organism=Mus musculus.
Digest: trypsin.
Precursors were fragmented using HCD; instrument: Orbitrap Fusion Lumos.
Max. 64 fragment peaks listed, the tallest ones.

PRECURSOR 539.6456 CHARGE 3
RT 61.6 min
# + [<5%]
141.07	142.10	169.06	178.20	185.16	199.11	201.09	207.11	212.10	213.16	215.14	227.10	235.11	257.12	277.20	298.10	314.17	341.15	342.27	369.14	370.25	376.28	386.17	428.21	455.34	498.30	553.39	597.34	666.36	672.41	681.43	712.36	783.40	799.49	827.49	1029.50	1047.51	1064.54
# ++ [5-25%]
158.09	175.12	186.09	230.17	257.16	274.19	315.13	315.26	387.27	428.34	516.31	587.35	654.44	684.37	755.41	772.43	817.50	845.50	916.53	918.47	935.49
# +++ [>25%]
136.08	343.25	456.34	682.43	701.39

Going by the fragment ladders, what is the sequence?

Precursor at m/z 539.6456 and 3+, hence neutral mass 1615.915 Da.

The y series goes from the C-terminus, and its starting value is water plus a proton (19.018):
y1 175.12: +156.10 = R
y2 274.19: +99.07 = V
y3 387.27: +113.08 = L/I
y4 516.31: +129.04 = E
y5 587.35: +71.04 = A
y6 701.39: +114.04 = N
y7 772.43: +71.04 = A
y8 935.49: +163.06 = Y
y9 1064.54: +129.05 = E
Taking the last y ion from MH+ leaves 552.38 = a gap that this step does not resolve

Here is the b series, read from the N-terminus and starting from a proton (1.007):
b1 343.25: +342.24 = L/I with the terminal +229.16
b2 456.34: +113.09 = L/I
b3 553.39: +97.05 = P
b4 682.43: +129.04 = E
b5 845.50: +163.07 = Y
b6 916.53: +71.03 = A

matched_peptide = (+229.16)-LLPEYANAEIVR; calculated_mass = 1615.914 Da. Telling L from I takes more than these masses.

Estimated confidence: firm
Peak assignments:
mz,ion
136.08,imm Y
158.09,y1-NH3
175.12,y1
185.16,int IV-CO
186.09,int AN
199.11,int PE-CO
201.09,int AE
207.11,int YA-CO
213.16,int IV
227.10,int PE
230.17,cleaved tag
235.11,int YA
257.12,int ANA
257.16,y2-NH3
274.19,y2
314.17,int AEI
315.13,int NAE
315.26,a1
343.25,b1
370.25,y3-NH3
386.17,int ANAE
387.27,y3
428.21,int NAEI
428.34,a2
456.34,b2
498.30,y4-H2O
516.31,y4
553.39,b3
587.35,y5
654.44,a4
682.43,b4
684.37,y6-NH3
701.39,y6
755.41,y7-NH3
772.43,y7
817.50,a5
827.49,b5-H2O
845.50,b5
916.53,b6
918.47,y8-NH3
935.49,y8
1047.51,y9-NH3
1064.54,y9